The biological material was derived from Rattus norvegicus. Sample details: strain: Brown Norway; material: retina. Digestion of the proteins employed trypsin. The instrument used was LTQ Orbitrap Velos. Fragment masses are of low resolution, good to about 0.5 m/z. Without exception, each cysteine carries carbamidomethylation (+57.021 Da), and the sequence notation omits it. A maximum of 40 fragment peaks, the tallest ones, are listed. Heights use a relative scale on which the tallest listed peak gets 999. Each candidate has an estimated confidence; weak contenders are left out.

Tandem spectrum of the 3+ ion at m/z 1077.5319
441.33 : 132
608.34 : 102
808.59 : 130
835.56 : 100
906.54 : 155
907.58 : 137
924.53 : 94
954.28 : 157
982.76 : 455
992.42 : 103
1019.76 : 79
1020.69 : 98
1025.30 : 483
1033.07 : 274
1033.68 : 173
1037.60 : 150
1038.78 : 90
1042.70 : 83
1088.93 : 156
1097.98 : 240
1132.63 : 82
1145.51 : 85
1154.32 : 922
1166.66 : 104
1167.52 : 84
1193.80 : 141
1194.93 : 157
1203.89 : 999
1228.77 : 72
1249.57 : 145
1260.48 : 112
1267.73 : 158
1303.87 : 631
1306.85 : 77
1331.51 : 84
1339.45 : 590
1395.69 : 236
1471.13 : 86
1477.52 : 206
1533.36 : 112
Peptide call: YNYIASLVIETGFCNSGILSHSIWDVSGK [highly likely]
Modifications: only the fixed ones
Monoisotopic mass: 3229.5754 Da
Error: -0.5 ppm
Bonds covered: 13 of 28
Protein: Lengsin (Lgsn, Q7TT51)
Organism: Rattus norvegicus
Precursor neutral mass: 3229.574 Da
Order not fixed by the main ion series: Y1-N2, F13-I18, L19-V26, S27-K29
Fragment annotation:
441.33 : 132 [b(3)]
608.34 : 102 [b(5)-NH3]
808.59 : 130 [unassigned]
835.56 : 100 [unassigned]
906.54 : 155 [b(8)-H2O]
907.58 : 137 [unassigned]
924.53 : 94 [b(8)]
954.28 : 157 [y(17) 2+]
982.76 : 455 [y(18) 2+]
992.42 : 103 [unassigned]
1019.76 : 79 [b(9)-H2O]
1020.69 : 98 [b(9)-NH3]
1025.30 : 483 [unassigned]
1033.07 : 274 [y(19) 2+]
1033.68 : 173 [unassigned]
1037.60 : 150 [b(9)]
1038.78 : 90 [b(9) 13C]
1042.70 : 83 [unassigned]
1088.93 : 156 [unassigned]
1097.98 : 240 [y(20) 2+]
1132.63 : 82 [unassigned]
1145.51 : 85 [unassigned]
1154.32 : 922 [y(21) 2+]
1166.66 : 104 [b(10)]
1167.52 : 84 [b(10) 13C]
1193.80 : 141 [unassigned]
1194.93 : 157 [unassigned]
1203.89 : 999 [y(22) 2+]
1228.77 : 72 [y(11)]
1249.57 : 145 [b(11)-H2O]
1260.48 : 112 [y(23) 2+]
1267.73 : 158 [b(11)]
1303.87 : 631 [y(24) 2+]
1306.85 : 77 [b(12)-H2O]
1331.51 : 84 [unassigned]
1339.45 : 590 [y(25) 2+]
1395.69 : 236 [y(26) 2+]
1471.13 : 86 [b(26) 2+]
1477.52 : 206 [y(27) 2+]
1533.36 : 112 [unassigned]